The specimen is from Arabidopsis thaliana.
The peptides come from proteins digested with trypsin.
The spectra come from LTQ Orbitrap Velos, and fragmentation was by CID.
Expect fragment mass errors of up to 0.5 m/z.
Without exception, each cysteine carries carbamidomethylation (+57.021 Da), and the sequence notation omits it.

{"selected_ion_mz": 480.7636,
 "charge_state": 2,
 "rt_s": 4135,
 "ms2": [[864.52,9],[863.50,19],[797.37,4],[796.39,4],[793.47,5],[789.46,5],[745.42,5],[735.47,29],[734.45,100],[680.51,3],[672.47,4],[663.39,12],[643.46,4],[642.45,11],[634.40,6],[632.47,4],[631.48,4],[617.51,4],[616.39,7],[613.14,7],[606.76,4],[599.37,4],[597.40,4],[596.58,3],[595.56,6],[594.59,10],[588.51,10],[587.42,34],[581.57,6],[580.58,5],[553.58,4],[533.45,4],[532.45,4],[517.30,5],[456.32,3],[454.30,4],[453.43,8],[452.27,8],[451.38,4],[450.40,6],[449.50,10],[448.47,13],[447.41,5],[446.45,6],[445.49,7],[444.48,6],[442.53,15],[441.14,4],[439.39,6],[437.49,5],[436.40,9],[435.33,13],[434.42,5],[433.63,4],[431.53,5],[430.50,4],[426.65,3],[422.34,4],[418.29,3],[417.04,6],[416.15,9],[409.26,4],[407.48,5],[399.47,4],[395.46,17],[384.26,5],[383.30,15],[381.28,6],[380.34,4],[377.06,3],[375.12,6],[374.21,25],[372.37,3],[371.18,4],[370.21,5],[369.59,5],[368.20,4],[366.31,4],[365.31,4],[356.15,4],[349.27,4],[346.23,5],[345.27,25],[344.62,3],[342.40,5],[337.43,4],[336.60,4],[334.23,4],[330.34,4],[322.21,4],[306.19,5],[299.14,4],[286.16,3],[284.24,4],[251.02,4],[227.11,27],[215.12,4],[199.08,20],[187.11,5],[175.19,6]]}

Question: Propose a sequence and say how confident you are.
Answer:
1. PEFIEGIR, good

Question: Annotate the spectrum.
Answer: 175.19 y1 | 199.08 a2 | 227.11 b2 | 345.27 y3 | 356.15 b3-H2O | 374.21 b3 | 375.12 b3 iso1 | 456.32 y4-H2O | 587.42 y5 | 588.51 y5 iso1 | 616.39 b5 | 734.45 y6 | 735.47 y6 iso1 | 863.50 y7 | 864.52 y7 iso1

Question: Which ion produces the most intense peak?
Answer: The ion at m/z 734.45 is y6, corresponding to the last 6 residues (FIEGIR), charge 1+.

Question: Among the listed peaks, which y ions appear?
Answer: y1, y3, y5, y6 and y7.

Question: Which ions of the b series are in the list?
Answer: b2, b3 and b5.

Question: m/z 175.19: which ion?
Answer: Identity of m/z 175.19: y1 - the last residue (R), charge 1+.